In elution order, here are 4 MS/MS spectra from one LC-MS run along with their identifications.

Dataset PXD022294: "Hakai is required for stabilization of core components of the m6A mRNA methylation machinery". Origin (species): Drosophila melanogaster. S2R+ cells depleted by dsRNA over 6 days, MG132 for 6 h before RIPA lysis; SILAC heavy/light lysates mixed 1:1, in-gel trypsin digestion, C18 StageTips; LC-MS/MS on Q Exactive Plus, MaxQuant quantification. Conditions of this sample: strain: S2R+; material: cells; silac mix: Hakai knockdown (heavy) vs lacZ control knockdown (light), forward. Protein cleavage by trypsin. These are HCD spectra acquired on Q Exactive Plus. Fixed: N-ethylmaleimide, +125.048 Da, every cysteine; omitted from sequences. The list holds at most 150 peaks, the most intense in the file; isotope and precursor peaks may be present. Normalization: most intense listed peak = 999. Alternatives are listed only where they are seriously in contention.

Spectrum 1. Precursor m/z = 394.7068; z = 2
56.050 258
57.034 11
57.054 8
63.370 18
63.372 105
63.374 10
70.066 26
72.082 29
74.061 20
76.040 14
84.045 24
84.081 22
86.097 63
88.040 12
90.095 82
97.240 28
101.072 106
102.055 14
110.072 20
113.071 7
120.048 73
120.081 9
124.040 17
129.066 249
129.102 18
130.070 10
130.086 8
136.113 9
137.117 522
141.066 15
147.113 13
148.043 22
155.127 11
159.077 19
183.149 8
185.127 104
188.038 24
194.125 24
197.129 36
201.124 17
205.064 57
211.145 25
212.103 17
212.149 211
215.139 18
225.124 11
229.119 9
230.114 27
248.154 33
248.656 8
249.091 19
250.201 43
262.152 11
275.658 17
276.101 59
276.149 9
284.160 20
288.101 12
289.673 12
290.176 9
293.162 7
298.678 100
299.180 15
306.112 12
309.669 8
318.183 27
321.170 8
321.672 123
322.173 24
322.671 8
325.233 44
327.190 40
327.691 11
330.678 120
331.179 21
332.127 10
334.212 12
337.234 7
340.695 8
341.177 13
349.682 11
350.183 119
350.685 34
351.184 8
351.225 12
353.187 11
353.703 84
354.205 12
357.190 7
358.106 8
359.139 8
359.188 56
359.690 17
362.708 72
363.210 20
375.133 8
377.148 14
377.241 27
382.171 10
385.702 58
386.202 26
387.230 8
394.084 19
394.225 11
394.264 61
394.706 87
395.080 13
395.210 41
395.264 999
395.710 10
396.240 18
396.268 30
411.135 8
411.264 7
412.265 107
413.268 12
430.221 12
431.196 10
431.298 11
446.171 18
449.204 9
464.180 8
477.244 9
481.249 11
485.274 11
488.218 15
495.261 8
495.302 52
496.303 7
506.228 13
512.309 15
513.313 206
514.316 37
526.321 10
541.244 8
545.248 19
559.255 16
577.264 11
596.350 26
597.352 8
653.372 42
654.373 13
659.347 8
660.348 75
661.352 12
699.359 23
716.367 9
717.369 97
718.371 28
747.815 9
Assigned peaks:
76.040: y(1)
212.149: y(2)
325.233: y(3)
412.265: y(4)
513.313: y(5)
660.348: y(6)
330.678: y(6)++
717.369: y(7)
359.188: y(7)++
129.066: b(2)
276.101: b(3)
377.148: b(4)
464.180: b(5)
577.264: b(6)
357.190: b(7)++
495.302: y(5)-H2O
248.154: y(5)-H2O++
596.350: y(6)-CH4SO
298.678: y(6)-CH4SO++
321.672: y(6)-H2O++
653.372: y(7)-CH4SO
699.359: y(7)-H2O
327.190: y(7)-CH4SO++
350.183: y(7)-H2O++
212.103: b(3)-CH4SO
359.139: b(4)-H2O
446.171: b(5)-H2O
559.255: b(6)-H2O
101.072: a(2)
362.708: parent-CH4SO++
385.702: parent-H2O++
394.706: parent++
201.124: internal-SL
205.064: internal-GM(ox)
249.091: internal-M(ox)T
250.201: internal-LK(+8)
288.101: internal-GM(ox)T-H2O
306.112: internal-GM(ox)T
337.234: internal-SLK(+8)
449.204: internal-M(ox)TSL
74.061: immonium T
86.097: immonium L/I
130.070: b(2) iso1
248.656: y(5)-H2O++ iso1
299.180: y(6)-CH4SO++ iso1
322.173: y(6)-H2O++ iso1
322.671: y(6)-H2O++ iso2
327.691: y(7)-CH4SO++ iso1
331.179: y(6)++ iso1
350.685: y(7)-H2O++ iso1
351.184: y(7)-H2O++ iso2
359.690: y(7)++ iso1
363.210: parent-CH4SO++ iso1
386.202: parent-H2O++ iso1
395.210: parent++ iso1
395.710: parent++ iso2
413.268: y(4) iso1
496.303: y(5)-H2O iso1
514.316: y(5) iso1
597.352: y(6)-CH4SO iso1
654.373: y(7)-CH4SO iso1
661.352: y(6) iso1
718.371: y(7) iso1
Peptide call: AGM(ox)TSLK(+8)G
P(correct): 99%
Competing matches: -

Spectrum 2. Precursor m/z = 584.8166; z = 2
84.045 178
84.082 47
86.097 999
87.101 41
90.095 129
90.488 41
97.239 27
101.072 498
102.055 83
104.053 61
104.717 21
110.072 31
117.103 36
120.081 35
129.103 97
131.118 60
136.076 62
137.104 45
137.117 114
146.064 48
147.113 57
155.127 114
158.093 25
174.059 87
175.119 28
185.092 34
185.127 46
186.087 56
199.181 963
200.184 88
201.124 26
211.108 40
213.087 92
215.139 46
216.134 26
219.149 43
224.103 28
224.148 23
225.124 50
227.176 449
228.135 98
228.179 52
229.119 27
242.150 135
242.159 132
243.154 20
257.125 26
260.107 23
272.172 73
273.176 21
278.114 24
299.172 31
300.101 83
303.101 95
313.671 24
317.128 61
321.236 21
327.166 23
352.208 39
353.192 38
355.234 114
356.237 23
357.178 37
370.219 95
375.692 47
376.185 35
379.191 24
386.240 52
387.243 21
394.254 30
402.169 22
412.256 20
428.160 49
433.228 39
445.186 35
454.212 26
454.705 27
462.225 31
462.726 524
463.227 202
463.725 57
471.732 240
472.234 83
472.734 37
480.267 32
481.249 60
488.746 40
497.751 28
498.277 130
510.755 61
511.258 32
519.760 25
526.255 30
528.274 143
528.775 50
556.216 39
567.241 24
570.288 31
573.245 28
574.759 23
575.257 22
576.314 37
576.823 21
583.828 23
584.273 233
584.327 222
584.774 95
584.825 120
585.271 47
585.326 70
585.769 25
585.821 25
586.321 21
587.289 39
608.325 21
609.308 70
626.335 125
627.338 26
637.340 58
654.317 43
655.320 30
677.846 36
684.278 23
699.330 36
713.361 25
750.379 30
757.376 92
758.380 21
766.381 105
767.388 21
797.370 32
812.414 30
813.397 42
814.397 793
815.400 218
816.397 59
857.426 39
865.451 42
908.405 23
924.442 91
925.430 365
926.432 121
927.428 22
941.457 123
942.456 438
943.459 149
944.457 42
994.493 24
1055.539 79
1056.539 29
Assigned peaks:
155.127: y(1)
242.159: y(2)
370.219: y(3)
498.277: y(4)
626.335: y(5)
313.671: y(5)++
757.376: y(6)
379.191: y(6)++
814.397: y(7)
942.456: y(8)
471.732: y(8)++
1055.539: y(9)
528.274: y(9)++
227.176: b(2)
355.234: b(3)
412.256: b(4)
137.117: y(1)-H2O
224.148: y(2)-H2O
352.208: y(3)-H2O
353.192: y(3)-NH3
480.267: y(4)-H2O
481.249: y(4)-NH3
608.325: y(5)-H2O
609.308: y(5)-NH3
797.370: y(7)-NH3
924.442: y(8)-H2O
925.430: y(8)-NH3
462.726: y(8)-H2O++
519.760: y(9)-NH3++
199.181: a(2)
158.093: internal-QG-CO
186.087: internal-QG
242.150: internal-LQ
257.125: internal-QQ
260.107: internal-MQ
299.172: internal-LQG
317.128: internal-QGM
445.186: internal-QGMQ
84.045: immonium Q-NH3
86.097: immonium L/I
101.072: immonium Q
104.053: immonium M
87.101: immonium L/I iso1
200.184: a(2) iso1
228.179: b(2) iso1
243.154: internal-LQ iso1
356.237: b(3) iso1
463.227: y(8)-H2O++ iso1
463.725: y(8)-H2O++ iso2
472.234: y(8)++ iso1
472.734: y(8)++ iso2
528.775: y(9)++ iso1
627.338: y(5) iso1
758.380: y(6) iso1
815.400: y(7) iso1
816.397: y(7) iso2
926.432: y(8)-NH3 iso1
927.428: y(8)-NH3 iso2
943.459: y(8) iso1
944.457: y(8) iso2
1056.539: y(9) iso1
Peptide call: ILQGMQQQSK(+8)
P(correct): 99%
Competing matches: -

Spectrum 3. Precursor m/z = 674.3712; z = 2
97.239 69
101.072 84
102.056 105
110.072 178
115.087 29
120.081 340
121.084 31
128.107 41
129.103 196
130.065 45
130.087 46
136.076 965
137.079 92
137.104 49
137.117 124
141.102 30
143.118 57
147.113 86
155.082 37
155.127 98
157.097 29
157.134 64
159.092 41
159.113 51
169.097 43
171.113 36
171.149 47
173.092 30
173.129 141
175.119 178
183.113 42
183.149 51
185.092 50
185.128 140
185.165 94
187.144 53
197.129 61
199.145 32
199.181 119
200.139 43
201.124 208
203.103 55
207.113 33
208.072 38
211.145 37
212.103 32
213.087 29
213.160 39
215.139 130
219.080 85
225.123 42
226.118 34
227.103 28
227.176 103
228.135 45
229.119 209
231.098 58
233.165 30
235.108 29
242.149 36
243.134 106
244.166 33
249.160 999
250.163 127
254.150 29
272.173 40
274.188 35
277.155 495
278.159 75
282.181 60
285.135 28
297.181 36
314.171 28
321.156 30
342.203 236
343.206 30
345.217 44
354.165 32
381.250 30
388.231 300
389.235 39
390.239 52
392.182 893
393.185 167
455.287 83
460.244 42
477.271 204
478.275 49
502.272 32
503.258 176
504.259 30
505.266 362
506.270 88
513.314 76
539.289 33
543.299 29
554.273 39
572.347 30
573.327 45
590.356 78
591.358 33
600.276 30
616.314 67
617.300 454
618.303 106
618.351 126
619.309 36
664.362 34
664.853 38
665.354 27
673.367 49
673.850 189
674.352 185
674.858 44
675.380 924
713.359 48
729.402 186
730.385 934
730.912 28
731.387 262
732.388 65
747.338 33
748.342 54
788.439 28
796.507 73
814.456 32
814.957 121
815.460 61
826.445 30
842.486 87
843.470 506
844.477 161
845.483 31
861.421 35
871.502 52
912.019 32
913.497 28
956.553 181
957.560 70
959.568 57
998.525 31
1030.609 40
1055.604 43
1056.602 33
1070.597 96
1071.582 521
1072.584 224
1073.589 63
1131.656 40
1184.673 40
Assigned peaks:
175.119: y(1)
274.188: y(2)
388.231: y(3)
503.258: y(4)
617.300: y(5)
730.385: y(6)
843.470: y(7)
956.553: y(8)
1071.582: y(9)
1184.673: y(10)
277.155: b(2)
392.182: b(3)
505.266: b(4)
618.351: b(5)
600.276: y(5)-NH3
713.359: y(6)-NH3
826.445: y(7)-NH3
249.160: a(2)
477.271: a(4)
590.356: a(5)
199.181: internal-LI-CO
200.139: internal-LN-CO
201.124: internal-LD-CO
227.176: internal-LI
228.135: internal-LN
229.119: internal-LD
342.203: internal-LDL
455.287: internal-LDLI
136.076: immonium Y
137.079: immonium Y iso1
250.163: a(2) iso1
278.159: b(2) iso1
343.206: internal-LDL iso1
389.235: y(3) iso1
393.185: b(3) iso1
478.275: a(4) iso1
504.259: y(4) iso1
506.270: b(4) iso1
591.358: a(5) iso1
618.303: y(5) iso1
619.309: y(5) iso2
731.387: y(6) iso1
732.388: y(6) iso2
844.477: y(7) iso1
845.483: y(7) iso2
957.560: y(8) iso1
1072.584: y(9) iso1
1073.589: y(9) iso2
Peptide call: YLDLILNN(deam)NVR
P(correct): 95%
Competing matches: -

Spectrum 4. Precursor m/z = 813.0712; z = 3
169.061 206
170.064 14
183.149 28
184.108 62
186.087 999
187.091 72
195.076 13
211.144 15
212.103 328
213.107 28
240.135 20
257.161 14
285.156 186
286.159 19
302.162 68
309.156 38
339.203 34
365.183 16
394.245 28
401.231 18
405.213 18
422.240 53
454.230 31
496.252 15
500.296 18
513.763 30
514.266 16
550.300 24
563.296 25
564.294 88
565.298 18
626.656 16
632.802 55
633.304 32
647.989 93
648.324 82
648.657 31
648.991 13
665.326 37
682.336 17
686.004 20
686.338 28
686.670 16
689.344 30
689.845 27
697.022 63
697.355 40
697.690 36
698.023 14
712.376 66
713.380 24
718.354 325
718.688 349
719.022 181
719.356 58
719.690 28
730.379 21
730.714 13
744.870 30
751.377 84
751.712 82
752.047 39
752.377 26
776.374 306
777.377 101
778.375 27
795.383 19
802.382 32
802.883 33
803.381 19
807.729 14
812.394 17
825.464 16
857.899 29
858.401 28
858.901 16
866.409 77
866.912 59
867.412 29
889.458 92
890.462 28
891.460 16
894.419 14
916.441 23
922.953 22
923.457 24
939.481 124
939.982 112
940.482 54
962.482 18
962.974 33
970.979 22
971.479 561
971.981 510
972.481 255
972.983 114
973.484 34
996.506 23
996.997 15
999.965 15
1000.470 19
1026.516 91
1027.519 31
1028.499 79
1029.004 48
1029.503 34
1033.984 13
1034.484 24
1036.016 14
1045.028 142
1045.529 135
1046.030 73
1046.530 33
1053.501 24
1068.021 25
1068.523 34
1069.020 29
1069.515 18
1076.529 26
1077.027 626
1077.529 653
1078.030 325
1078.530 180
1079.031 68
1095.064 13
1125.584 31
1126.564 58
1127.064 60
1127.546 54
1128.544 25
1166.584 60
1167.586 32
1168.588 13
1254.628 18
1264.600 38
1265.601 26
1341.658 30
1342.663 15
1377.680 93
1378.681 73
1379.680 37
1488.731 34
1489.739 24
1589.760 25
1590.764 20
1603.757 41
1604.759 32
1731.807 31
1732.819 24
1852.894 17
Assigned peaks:
302.162: y(2)
401.231: y(3)
564.294: y(4)
776.374: y(6)
889.458: y(7)
1026.516: y(8)
513.763: y(8)++
1125.584: y(9)
563.296: y(9)++
1254.628: y(10)
1341.658: y(11)
1488.731: y(12)
744.870: y(12)++
1603.757: y(13)
802.382: y(13)++
1731.807: y(14)
866.409: y(14)++
922.953: y(15)++
971.479: y(16)++
1028.499: y(17)++
1077.027: y(18)++
718.354: y(18)+++
1126.564: y(19)++
751.377: y(19)+++
186.087: b(2)
285.156: b(3)
496.252: b(5)
500.296: y(4)-CH4SO
712.376: y(6)-CH4SO
825.464: y(7)-CH4SO
857.899: y(14)-NH3++
939.481: y(16)-CH4SO++
962.482: y(16)-H2O++
962.974: y(16)-NH3++
996.506: y(17)-CH4SO++
1045.028: y(18)-CH4SO++
1068.021: y(18)-H2O++
169.061: b(2)-NH3
365.183: b(4)-NH3
257.161: a(3)
183.149: internal-PI-CO
184.108: internal-PN-CO
211.144: internal-PI
212.103: internal-PN
309.156: internal-PNP
339.203: internal-PIQ
422.240: internal-PNPI
454.230: internal-PIQD
550.300: internal-PNPIQ
665.326: internal-PNPIQD
170.064: b(2)-NH3 iso1
187.091: b(2) iso1
213.107: internal-PN iso1
286.159: b(3) iso1
514.266: y(8)++ iso1
565.298: y(4) iso1
713.380: y(6)-CH4SO iso1
718.688: y(18)+++ iso1
719.022: y(18)+++ iso2
719.356: y(18)+++ iso3
751.712: y(19)+++ iso1
752.047: y(19)+++ iso2
752.377: y(19)+++ iso3
777.377: y(6) iso1
778.375: y(6) iso2
802.883: y(13)++ iso1
803.381: y(13)++ iso2
858.401: y(14)-NH3++ iso1
858.901: y(14)-NH3++ iso2
866.912: y(14)++ iso1
867.412: y(14)++ iso2
890.462: y(7) iso1
891.460: y(7) iso2
923.457: y(15)++ iso1
939.982: y(16)-CH4SO++ iso1
940.482: y(16)-CH4SO++ iso2
971.981: y(16)++ iso1
972.481: y(16)++ iso2
972.983: y(16)++ iso3
1027.519: y(8) iso1
1029.004: y(17)++ iso1
1029.503: y(17)++ iso2
1045.529: y(18)-CH4SO++ iso1
1046.030: y(18)-CH4SO++ iso2
1046.530: y(18)-CH4SO++ iso3
1068.523: y(18)-H2O++ iso1
1069.020: y(18)-H2O++ iso2
1069.515: y(18)-H2O++ iso3
1077.529: y(18)++ iso1
1078.030: y(18)++ iso2
1078.530: y(18)++ iso3
1127.064: y(19)++ iso1
1342.663: y(11) iso1
1489.739: y(12) iso1
1604.759: y(13) iso1
1732.819: y(14) iso1
Peptide call: GQVPNPIQDFSEVHLPDYVM(ox)K(+8)
P(correct): 99%
Competing matches: -